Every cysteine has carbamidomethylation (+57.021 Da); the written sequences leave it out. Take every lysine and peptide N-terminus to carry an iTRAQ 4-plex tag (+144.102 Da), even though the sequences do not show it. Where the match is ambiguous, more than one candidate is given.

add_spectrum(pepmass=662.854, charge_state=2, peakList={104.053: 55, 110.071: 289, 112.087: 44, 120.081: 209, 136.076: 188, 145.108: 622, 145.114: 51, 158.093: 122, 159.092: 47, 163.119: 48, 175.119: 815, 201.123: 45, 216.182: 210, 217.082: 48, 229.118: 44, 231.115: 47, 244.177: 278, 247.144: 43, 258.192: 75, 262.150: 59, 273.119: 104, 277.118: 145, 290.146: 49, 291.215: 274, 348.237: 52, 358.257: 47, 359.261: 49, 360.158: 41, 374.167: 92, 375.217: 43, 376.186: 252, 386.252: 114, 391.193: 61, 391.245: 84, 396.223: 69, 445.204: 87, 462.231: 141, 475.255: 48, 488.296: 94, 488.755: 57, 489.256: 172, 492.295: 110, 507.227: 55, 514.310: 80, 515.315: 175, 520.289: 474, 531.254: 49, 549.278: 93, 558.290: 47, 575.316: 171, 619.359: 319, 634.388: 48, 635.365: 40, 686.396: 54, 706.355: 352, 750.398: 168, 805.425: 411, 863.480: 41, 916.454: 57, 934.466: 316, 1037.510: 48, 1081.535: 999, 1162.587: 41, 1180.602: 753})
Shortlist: {"VFEVMLATDR": "99%"}
Chemical formula: C56[13C]3H97N14[15N]O17S; Monoisotopic mass: 1323.6979 Da; Matched intensity: 69%; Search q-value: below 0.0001; From protein: Protein-L-isoaspartate(D-aspartate) O-methyltransferase (Pcmt1, P23506); Protein positions: 28-37; Species: Mus musculus; Neutral mass: 1323.693 Da; Residues whose order the peaks leave open: none
Peak assignments: 104.053 is imm(M), 112.087 is imm(R-NH3), 120.081 is imm(F), 145.108 is cleaved tag, 158.093 is y_1-NH3, 175.119 is y_1, 201.123 is int EV-CO, 216.182 is a_1, 217.082 is int TD, 229.118 is int EV, 231.115 is int VM, 244.177 is b_1, 273.119 is y_2-NH3, 277.118 is int FE, 290.146 is y_2, 360.158 is int EVM, 374.167 is y_3-NH3, 376.186 is int FEV, 391.193 is y_3, 391.245 is b_2, 445.204 is y_4-NH3, 462.231 is y_4, 492.295 is a_3, 507.227 is int FEVM, 520.289 is b_3, 558.290 is y_5-NH3, 575.316 is y_5, 619.359 is b_4, 706.355 is y_6, 750.398 is b_5, 805.425 is y_7, 863.480 is b_6, 916.454 is y_8-H2O, 934.466 is y_8, 1081.535 is y_9

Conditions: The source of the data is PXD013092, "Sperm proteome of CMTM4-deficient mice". Sample from Mus musculus. Sample details: material: sperm; itraq mix: Cmtm4 knockout and wild type. Proteins were digested with trypsin. Measurements were performed with Q Exactive as the instrument.